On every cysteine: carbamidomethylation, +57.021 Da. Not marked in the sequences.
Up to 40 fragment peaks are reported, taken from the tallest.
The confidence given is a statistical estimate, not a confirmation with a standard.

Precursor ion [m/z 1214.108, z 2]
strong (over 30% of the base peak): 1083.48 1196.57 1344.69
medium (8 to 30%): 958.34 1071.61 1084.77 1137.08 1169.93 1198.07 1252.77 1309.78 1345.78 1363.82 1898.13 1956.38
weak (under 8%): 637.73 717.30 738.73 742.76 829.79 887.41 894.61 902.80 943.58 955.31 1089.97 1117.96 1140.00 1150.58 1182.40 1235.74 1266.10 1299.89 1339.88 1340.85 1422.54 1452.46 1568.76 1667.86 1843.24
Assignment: SGVEVLFNELE(+14.02)IPVEEYSFGR - 40%; else other - 60%
Measured neutral mass: 2426.201 Da
Fragment annotation: [(887.41, "y7"), (1083.48, "y9"), (1196.57, "y10"), (1344.69, "b12"), (958.34, "b9-NH3"), (1071.61, "b10-NH3"), (1345.78, "b12 13C")]

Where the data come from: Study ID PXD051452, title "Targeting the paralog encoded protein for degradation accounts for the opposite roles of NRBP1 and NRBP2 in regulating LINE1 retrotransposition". Material from Homo sapiens was analysed. Sample details: strain: MCF-7; material: cells; extract: immunoprecipitate, in-gel trypsin digest. The protease used was trypsin. Fragments were measured at unit resolution, so match them within 0.5 m/z.